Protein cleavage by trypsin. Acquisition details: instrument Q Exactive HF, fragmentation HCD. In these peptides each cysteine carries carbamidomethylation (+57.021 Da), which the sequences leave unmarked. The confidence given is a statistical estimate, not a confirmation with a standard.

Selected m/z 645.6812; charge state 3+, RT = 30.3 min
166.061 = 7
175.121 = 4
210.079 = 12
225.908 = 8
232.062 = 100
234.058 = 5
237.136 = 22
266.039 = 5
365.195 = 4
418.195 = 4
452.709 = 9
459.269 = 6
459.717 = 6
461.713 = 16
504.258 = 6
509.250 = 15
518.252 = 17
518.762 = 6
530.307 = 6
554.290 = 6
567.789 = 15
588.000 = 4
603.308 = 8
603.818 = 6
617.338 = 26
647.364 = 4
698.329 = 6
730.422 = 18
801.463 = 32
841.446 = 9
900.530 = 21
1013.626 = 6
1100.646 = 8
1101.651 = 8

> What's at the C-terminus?
Arginine (R)

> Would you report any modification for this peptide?
No.

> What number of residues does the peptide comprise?
Residues: 18.

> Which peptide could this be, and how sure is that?
1) VHQGFEHSLVALSAGVQR	99%

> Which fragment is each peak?
mz,ion
175.121,y1
237.136,b2
365.195,b3
418.195,b7 2+
452.709,b8-H2O 2+
459.269,y4
461.713,b8 2+
509.250,b9-H2O 2+
518.252,b9 2+
530.307,y5
567.789,b10 2+
603.308,b11 2+
617.338,y6
698.329,b6
730.422,y7
801.463,y8
841.446,y16-NH3 2+
900.530,y9
1013.626,y10
1100.646,y11
1101.651,y11 isotope